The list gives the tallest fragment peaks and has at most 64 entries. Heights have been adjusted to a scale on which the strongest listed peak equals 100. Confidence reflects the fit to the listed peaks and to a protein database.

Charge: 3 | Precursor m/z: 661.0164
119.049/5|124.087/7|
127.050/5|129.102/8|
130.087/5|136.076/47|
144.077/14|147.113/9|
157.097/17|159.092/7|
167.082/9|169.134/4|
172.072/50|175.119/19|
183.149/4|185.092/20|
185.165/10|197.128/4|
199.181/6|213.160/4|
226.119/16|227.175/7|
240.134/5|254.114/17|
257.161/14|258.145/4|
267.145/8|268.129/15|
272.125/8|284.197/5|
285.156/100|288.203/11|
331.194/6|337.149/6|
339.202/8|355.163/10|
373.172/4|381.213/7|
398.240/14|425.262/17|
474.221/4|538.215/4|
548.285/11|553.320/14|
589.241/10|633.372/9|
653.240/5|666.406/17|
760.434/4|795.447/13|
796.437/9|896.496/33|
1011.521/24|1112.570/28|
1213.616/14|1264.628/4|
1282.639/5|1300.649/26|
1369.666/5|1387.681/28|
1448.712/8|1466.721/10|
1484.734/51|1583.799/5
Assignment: NGLLVPSSTTDTELQHIR (0.50); NGLIVPSSTTDTELQHIR (0.50)
The sequence fits with Ile and with Leu.
Precursor neutral mass: 1980.027 Da
Assignments under the best match:
144.077,a2
157.097,internal-PS-CO
167.082,internal-PS-H2O
169.134,internal-VP-CO
172.072,b2
175.119,y1
185.092,internal-PS
185.165,internal-LV-CO
197.128,internal-VP
199.181,internal-LL-CO
213.160,internal-LV
227.175,internal-LL
254.114,internal-PSS-H2O
257.161,a3
267.145,b3-H2O
268.129,b3-NH3
272.125,internal-PSS
284.197,internal-GLL
285.156,b3
288.203,y2
373.172,internal-PSST
381.213,b4-NH3
398.240,b4
425.262,y3
474.221,internal-PSSTT
553.320,y4
666.406,y5
795.447,y6
896.496,y7
1011.521,y8
1112.570,y9
1213.616,y10
1282.639,y11-H2O
1300.649,y11
1369.666,y12-H2O
1387.681,y12
1466.721,y13-H2O
1484.734,y13
1583.799,y14

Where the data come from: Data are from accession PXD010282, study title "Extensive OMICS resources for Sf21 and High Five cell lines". Species listed for the study: Spodoptera frugiperda and Trichoplusia ni. Conditions of this sample: strain: Sf21; material: cells; extract: tryptic peptides, high pH reversed-phase prefractionated; method: MaxQuant Andromeda peak list, HCD FTMS. The protease used was trypsin. Fragments with a clear isotope pattern were recalculated as singly charged ions.